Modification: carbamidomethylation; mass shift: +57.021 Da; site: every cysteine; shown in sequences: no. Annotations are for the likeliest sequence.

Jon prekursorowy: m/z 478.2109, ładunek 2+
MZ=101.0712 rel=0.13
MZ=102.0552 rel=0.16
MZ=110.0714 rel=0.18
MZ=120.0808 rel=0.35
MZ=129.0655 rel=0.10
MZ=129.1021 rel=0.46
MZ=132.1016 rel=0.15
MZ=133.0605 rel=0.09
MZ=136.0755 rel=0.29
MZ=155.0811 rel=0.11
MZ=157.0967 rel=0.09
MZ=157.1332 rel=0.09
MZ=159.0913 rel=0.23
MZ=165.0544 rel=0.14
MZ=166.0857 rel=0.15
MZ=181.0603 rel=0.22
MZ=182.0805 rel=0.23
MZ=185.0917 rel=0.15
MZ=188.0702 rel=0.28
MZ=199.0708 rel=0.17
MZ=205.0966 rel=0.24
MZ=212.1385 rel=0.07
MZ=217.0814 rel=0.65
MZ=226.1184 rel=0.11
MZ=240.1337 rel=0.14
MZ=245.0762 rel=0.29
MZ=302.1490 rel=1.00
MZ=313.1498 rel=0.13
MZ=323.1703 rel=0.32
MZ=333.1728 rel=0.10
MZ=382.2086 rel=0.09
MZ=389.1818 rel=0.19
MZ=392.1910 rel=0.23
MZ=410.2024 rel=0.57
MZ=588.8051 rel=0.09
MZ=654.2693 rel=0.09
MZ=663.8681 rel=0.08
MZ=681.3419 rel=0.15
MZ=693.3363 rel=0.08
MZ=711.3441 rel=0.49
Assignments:
| m/z | ion |
|---|---|
| 205.0966 | y1 +W |
| 302.1490 | y2 +P |
| 389.1818 | y3 +S |
| 711.3441 | y6 +PPQ |
| 245.0762 | b2 +DE |
| 654.2693 | b6 |
| 693.3363 | y6-H2O |
| 217.0814 | a2 |
| 313.1498 | int PQS |
| 323.1703 | int PPQ |
| 410.2024 | int PPQS |
| 101.0712 | Q immonium |
| 102.0552 | E immonium |
| 159.0913 | W immonium |
Best match: DEPPQSPW [0.85]; PGASPEDPW [0.05]
More than one sequence is compatible with the scan.
Mods: none
Formula: C43H58N10O15
Matched intensity: 51%
Bond coverage: 4 of 7
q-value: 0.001
From protein: Apolipoprotein A-I (APOA1, P02647)
Position in protein: 25-32
Protein's organism: Homo sapiens
Observed mass: 954.407 Da
Cleavage: one end was not made by the enzyme
Stretches of unproven order: D1-E2, P3-Q5

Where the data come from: The sample derives from Homo sapiens. Sample details: material: prefrontal cortex, sarkosyl-insoluble filament extract; clinical group: FTLD-TDP type C; extract: sarkosyl-insoluble, chymotrypsin digest; fraction: 1. enzyme=chymotrypsin. Peptides were fragmented with HCD and the spectra were recorded on Q Exactive Plus.